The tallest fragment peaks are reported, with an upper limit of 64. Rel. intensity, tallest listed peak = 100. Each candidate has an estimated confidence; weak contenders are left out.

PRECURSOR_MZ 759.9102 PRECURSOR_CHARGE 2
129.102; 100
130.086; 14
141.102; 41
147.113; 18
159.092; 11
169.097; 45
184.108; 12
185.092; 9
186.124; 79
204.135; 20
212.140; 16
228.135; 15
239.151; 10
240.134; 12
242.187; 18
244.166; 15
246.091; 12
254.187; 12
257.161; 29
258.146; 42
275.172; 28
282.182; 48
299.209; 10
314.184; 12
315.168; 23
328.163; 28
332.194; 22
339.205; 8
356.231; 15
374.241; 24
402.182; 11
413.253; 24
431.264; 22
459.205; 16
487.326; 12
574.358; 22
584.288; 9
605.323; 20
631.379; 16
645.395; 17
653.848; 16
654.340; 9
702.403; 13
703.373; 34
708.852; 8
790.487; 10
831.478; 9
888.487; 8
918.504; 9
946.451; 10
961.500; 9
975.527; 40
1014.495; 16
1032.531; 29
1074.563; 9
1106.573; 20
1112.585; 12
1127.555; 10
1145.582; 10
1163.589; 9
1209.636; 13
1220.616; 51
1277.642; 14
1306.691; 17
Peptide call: IK[+57.0215]NMGSWASLVQK
How sure: 55%
Other contenders: [+57.0215]-IKNMGSWASLVQK (10%); IKNM[+57.0215]GSWASLVQK (10%); something else (25%)
Positional isomers that this scan does not fully resolve.
Neutral mass: 1517.806 Da
Peak labels (best match):
* 129.102 = y(1)-H2O
* 130.086 = y(1)-NH3
* 147.113 = y(1)
* 159.092 = W immonium
* 257.161 = y(2)-H2O
* 258.146 = y(2)-NH3
* 275.172 = y(2)
* 282.182 = b(2)-NH3
* 299.209 = b(2)
* 356.231 = y(3)-H2O
* 374.241 = y(3)
* 402.182 = GSWA internal
* 413.253 = b(3)
* 487.326 = y(4)
* 574.358 = y(5)
* 584.288 = b(5)-NH3
* 645.395 = y(6)
* 703.373 = y(12)^2+
* 831.478 = y(7)
* 918.504 = y(8)
* 975.527 = y(9)
* 1014.495 = b(9)-H2O
* 1106.573 = y(10)
* 1145.582 = b(10)
* 1220.616 = y(11)

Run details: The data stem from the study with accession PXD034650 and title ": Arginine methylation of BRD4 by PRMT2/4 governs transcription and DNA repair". The sample comes from Homo sapiens. Experimental condition: strain: HEK293T; material: Myc-BRD4 immunoprecipitate gel band; genotype: overexpression of Myc-BRD4. Digestion of the proteins employed trypsin. Spectra were recorded on Orbitrap Fusion Lumos using HCD fragmentation.